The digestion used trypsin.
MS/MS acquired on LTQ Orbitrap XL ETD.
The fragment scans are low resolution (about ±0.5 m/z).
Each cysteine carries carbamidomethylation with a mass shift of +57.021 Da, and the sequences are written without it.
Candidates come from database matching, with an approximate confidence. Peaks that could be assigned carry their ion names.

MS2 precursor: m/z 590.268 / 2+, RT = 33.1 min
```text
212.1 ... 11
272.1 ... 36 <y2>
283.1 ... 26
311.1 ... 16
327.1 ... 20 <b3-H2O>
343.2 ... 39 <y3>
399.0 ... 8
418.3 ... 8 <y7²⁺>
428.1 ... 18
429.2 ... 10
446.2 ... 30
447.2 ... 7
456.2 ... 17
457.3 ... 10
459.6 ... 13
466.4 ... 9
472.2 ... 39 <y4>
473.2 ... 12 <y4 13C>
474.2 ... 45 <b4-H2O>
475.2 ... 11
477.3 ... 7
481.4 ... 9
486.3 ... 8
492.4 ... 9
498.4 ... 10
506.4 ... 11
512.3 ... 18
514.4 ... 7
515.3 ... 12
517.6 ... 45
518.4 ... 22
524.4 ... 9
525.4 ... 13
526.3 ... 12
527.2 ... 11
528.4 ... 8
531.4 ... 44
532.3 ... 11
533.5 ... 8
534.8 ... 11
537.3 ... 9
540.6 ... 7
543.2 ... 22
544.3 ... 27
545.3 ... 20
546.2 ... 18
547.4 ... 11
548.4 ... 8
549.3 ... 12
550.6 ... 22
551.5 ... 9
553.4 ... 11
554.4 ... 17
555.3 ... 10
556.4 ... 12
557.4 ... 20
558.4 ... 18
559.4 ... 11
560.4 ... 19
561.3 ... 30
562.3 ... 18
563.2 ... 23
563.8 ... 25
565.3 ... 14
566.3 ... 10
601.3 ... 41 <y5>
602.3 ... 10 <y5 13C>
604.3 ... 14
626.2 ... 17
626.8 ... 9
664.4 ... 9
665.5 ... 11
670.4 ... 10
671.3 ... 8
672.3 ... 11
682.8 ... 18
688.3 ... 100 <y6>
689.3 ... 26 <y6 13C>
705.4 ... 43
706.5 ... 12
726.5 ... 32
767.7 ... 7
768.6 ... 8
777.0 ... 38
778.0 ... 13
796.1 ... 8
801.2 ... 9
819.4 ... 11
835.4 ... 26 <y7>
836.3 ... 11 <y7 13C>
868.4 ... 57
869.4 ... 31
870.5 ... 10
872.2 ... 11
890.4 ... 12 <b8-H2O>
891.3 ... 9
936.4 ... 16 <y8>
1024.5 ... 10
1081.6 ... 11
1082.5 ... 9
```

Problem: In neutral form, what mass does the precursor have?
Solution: The expression (m/z − 1.00728) × 2 evaluates to 1178.521 Da.

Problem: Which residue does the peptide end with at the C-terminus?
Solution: Residue: arginine (R).

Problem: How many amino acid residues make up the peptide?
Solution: Number of residues: 10.

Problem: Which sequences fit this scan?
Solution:
- ENTFSEEAPR (0.99)

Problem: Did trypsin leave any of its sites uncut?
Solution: Zero.

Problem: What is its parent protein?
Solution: NTF2 domain-containing protein (TCDM_02323, V5BLZ3), residues 126 to 135.

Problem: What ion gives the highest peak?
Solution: The ion y6 accounts for m/z 688.3: the last 6 residues (SEEAPR), charge 1+.

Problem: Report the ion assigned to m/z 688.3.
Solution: The ion y6 accounts for m/z 688.3: the last 6 residues (SEEAPR), charge 1+.